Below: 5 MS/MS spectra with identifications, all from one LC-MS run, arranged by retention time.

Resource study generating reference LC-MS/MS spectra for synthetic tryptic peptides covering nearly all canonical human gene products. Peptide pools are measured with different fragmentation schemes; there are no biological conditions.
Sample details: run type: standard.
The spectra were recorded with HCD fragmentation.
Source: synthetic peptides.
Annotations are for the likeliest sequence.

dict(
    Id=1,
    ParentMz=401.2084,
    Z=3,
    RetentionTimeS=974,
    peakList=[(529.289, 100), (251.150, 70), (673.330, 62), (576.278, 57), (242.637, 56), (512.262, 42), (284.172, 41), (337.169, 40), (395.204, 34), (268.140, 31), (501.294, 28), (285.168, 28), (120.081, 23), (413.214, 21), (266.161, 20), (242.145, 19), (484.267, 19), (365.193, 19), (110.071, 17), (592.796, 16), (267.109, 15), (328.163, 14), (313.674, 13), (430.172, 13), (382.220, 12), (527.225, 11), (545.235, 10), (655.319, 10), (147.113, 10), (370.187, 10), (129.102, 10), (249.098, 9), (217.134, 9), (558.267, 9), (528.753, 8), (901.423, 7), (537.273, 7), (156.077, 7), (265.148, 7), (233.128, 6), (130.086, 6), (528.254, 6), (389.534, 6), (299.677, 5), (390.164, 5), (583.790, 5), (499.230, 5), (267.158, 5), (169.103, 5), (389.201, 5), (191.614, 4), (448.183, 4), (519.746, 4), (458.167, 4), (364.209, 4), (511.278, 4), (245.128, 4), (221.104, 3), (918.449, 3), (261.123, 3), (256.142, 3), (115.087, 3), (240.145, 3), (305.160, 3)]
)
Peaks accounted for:
* 147.11 = y1
* 284.17 = y2
* 413.21 = y3
* 576.28 = y4
* 673.33 = y5
* 337.17 = y5++
* 285.17 = b2
* 382.22 = b3
* 191.61 = b3++
* 529.29 = b4
* 265.15 = b4++
* 313.67 = b5++
* 395.20 = b6++
* 918.45 = b7
* 528.25 = b8++
* 129.10 = y1-H2O
* 130.09 = y1-NH3
* 266.16 = y2-H2O
* 558.27 = y4-H2O
* 655.32 = y5-H2O
* 328.16 = y5-H2O++
* 267.16 = b2-H2O
* 268.14 = b2-NH3
* 364.21 = b3-H2O
* 365.19 = b3-NH3
* 511.28 = b4-H2O
* 512.26 = b4-NH3
* 256.14 = b4-H2O++
* 305.16 = b5-NH3++
* 901.42 = b7-NH3
* 519.75 = b8-NH3++
* 501.29 = a4
* 217.13 = int(PF-CO)
* 233.13 = int(PY-CO)
* 245.13 = int(PF)
* 249.10 = int(EH-H2O)
* 261.12 = int(PY)
* 267.11 = int(EH)
* 390.16 = int(PYE)
* 430.17 = int(YEH)
* 527.23 = int(PYEH)
* 110.07 = Imm-H
* 120.08 = Imm-F
Sequence: QRPFPYEHK (prob. 0.99)
Bond coverage: 7 of 8

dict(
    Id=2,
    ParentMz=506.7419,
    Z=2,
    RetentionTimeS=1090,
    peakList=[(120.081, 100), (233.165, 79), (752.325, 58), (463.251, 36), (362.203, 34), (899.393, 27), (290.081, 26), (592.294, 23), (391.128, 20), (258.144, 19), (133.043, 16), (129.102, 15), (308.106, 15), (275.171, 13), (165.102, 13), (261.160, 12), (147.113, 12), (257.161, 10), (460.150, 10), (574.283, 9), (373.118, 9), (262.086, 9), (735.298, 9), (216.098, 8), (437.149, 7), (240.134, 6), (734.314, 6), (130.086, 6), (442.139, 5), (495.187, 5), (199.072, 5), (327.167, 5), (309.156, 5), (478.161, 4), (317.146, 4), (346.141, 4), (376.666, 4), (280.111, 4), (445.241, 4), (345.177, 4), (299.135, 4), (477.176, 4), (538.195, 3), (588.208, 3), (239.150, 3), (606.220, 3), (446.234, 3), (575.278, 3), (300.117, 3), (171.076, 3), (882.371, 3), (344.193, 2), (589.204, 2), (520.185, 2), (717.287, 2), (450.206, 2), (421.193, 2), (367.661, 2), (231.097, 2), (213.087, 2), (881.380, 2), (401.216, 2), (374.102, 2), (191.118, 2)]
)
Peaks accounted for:
* 147.11 = y1
* 275.17 = y2
* 362.20 = y3
* 463.25 = y4
* 592.29 = y5
* 752.33 = y6
* 376.67 = y6++
* 899.39 = y7
* 261.16 = b2
* 421.19 = b3
* 129.10 = y1-H2O
* 130.09 = y1-NH3
* 257.16 = y2-H2O
* 258.14 = y2-NH3
* 344.19 = y3-H2O
* 345.18 = y3-NH3
* 445.24 = y4-H2O
* 574.28 = y5-H2O
* 734.31 = y6-H2O
* 735.30 = y6-NH3
* 367.66 = y6-H2O++
* 881.38 = y7-H2O
* 882.37 = y7-NH3
* 233.17 = a2
* 213.09 = int(ET-H2O)
* 216.10 = int(SQ)
* 231.10 = int(ET)
* 262.09 = int(C[+57.0215]E-CO)
* 280.11 = int(FC[+57.0215]-CO)
* 290.08 = int(C[+57.0215]E)
* 299.14 = int(TSQ-H2O)
* 308.11 = int(FC[+57.0215])
* 317.15 = int(TSQ)
* 373.12 = int(C[+57.0215]ET-H2O)
* 391.13 = int(C[+57.0215]ET)
* 437.15 = int(FC[+57.0215]E)
* 478.16 = int(C[+57.0215]ETS)
* 538.20 = int(FC[+57.0215]ET)
* 120.08 = Imm-F
* 133.04 = Imm-C(cam)
Sequence: IFC[+57.0215]ETSQK (prob. 0.99)
Bond coverage: 7 of 7

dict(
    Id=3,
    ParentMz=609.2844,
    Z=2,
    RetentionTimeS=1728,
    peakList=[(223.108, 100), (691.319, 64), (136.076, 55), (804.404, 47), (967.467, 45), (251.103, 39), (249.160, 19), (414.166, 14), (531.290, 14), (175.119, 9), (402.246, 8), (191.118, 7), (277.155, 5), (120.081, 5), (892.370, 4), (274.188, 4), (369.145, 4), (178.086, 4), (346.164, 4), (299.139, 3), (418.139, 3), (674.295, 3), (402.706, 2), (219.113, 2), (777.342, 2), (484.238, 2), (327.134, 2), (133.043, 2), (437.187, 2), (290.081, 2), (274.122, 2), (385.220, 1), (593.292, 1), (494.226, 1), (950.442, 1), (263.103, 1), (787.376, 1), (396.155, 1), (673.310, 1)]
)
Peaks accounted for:
* 175.12 = y1
* 274.19 = y2
* 402.25 = y3
* 531.29 = y4
* 691.32 = y5
* 346.16 = y5++
* 804.40 = y6
* 402.71 = y6++
* 967.47 = y7
* 484.24 = y7++
* 251.10 = b2
* 414.17 = b3
* 385.22 = y3-NH3
* 673.31 = y5-H2O
* 674.30 = y5-NH3
* 787.38 = y6-NH3
* 950.44 = y7-NH3
* 396.16 = b3-H2O
* 223.11 = a2
* 249.16 = int(YL-CO)
* 274.12 = int(LC[+57.0215])
* 277.16 = int(YL)
* 290.08 = int(C[+57.0215]E)
* 299.14 = int(YY-CO)
* 327.13 = int(YY)
* 418.14 = int(C[+57.0215]EQ)
* 437.19 = int(YLC[+57.0215])
* 133.04 = Imm-C(cam)
* 136.08 = Imm-Y
Sequence: SYYLC[+57.0215]EQVR (prob. 0.99)
Bond coverage: 7 of 8

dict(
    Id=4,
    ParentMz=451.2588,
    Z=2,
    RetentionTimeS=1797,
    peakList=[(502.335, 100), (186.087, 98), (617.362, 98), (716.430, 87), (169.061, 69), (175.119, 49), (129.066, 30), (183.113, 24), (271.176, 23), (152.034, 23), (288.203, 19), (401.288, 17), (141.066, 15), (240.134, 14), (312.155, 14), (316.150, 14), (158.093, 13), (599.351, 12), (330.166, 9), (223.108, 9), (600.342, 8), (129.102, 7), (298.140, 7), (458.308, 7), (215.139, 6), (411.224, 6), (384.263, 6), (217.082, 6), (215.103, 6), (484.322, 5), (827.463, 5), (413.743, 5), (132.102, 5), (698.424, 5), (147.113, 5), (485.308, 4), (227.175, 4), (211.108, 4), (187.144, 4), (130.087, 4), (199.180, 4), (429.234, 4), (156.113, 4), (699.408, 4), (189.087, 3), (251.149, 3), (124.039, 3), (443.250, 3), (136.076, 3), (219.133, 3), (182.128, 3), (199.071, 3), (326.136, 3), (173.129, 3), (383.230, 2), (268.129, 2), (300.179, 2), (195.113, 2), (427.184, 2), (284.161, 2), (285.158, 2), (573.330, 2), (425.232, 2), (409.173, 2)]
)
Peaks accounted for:
* 175.12 = y1
* 288.20 = y2
* 401.29 = y3
* 502.34 = y4
* 617.36 = y5
* 716.43 = y6
* 186.09 = b2
* 285.16 = b3
* 271.18 = y2-NH3
* 384.26 = y3-NH3
* 484.32 = y4-H2O
* 485.31 = y4-NH3
* 599.35 = y5-H2O
* 300.18 = y5-H2O++
* 698.42 = y6-H2O
* 699.41 = y6-NH3
* 827.46 = y7-NH3
* 413.74 = y7-H2O++
* 169.06 = b2-NH3
* 268.13 = b3-NH3
* 158.09 = a2
* 187.14 = int(TL-CO)
* 189.09 = int(DT-CO)
* 199.07 = int(DT-H2O)
* 199.18 = int(LL-CO)
* 215.10 = int(VD)
* 215.14 = int(TL)
* 217.08 = int(DT)
* 227.18 = int(LL)
* 298.14 = int(VDT-H2O)
* 312.16 = int(DTL-H2O)
* 316.15 = int(VDT)
* 330.17 = int(DTL)
* 429.23 = int(VDTL)
* 443.25 = int(DTLL)
Sequence: GQVDTLLR (prob. 0.99)
Bond coverage: 6 of 7

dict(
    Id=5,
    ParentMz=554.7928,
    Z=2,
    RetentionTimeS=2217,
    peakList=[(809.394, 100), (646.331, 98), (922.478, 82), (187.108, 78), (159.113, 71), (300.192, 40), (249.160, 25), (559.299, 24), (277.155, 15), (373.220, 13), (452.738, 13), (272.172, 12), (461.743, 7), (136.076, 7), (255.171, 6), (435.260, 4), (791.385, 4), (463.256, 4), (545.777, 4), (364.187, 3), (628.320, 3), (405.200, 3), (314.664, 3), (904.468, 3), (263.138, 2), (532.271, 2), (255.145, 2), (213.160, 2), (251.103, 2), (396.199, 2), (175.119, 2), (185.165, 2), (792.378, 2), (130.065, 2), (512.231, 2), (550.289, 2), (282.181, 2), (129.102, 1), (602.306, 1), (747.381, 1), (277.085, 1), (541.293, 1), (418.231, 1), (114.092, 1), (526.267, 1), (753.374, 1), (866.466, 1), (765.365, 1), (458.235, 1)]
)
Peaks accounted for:
* 175.12 = y1
* 272.17 = y2
* 373.22 = y3
* 559.30 = y4
* 646.33 = y5
* 809.39 = y6
* 405.20 = y6++
* 922.48 = y7
* 461.74 = y7++
* 187.11 = b2
* 300.19 = b3
* 463.26 = b4
* 550.29 = b5
* 255.15 = y2-NH3
* 541.29 = y4-H2O
* 628.32 = y5-H2O
* 314.66 = y5-H2O++
* 791.39 = y6-H2O
* 396.20 = y6-H2O++
* 904.47 = y7-H2O
* 452.74 = y7-H2O++
* 282.18 = b3-H2O
* 159.11 = a2
* 435.26 = a4
* 185.17 = int(VL-CO)
* 213.16 = int(VL)
* 249.16 = int(LY-CO)
* 251.10 = int(YS)
* 277.16 = int(LY)
* 364.19 = int(LYS)
* 136.08 = Imm-Y
Sequence: SVLYSWTPR (prob. 0.99)
Bond coverage: 7 of 8